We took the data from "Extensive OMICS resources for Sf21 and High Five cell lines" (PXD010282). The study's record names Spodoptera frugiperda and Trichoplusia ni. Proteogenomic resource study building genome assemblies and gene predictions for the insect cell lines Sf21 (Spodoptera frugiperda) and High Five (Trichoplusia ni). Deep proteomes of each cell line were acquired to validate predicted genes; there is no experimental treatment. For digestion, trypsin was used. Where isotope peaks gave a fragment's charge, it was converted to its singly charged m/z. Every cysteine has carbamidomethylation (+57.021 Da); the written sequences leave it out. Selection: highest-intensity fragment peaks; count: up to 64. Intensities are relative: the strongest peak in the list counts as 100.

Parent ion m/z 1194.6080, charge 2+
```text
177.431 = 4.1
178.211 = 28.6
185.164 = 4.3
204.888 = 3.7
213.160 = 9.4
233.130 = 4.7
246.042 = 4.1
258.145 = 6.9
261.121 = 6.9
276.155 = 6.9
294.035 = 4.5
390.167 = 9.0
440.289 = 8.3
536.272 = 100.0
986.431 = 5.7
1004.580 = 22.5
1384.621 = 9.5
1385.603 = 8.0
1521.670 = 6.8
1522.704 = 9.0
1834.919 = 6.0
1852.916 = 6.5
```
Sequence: LVLNLTNVHPDDSFSTVPYEK
Confidence: highly likely
Could also be: none found
Mods: none | Formula: C108H166N26O35 | Theoretical neutral mass: 2387.2009 Da | Intensity explained: 75% | Cleavages seen: 6 of 20 | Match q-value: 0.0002 | Taxon: Trichoplusia ni | Neutral mass: 2387.201 Da | Residues the ladder does not order: L1-V2, L3-N4, L5-V8, P10-V17, P18-Y19, E20-K21
Assigned peaks: 276.155 y2, 536.272 y4, 1384.621 y12, 1521.670 y13, 213.160 b2, 440.289 b4, 1004.580 b9, 1852.916 b17, 258.145 y2-18, 1834.919 b17-18, 185.164 a2, 233.130 internal-PY-28, 261.121 internal-PY, 390.167 internal-PYE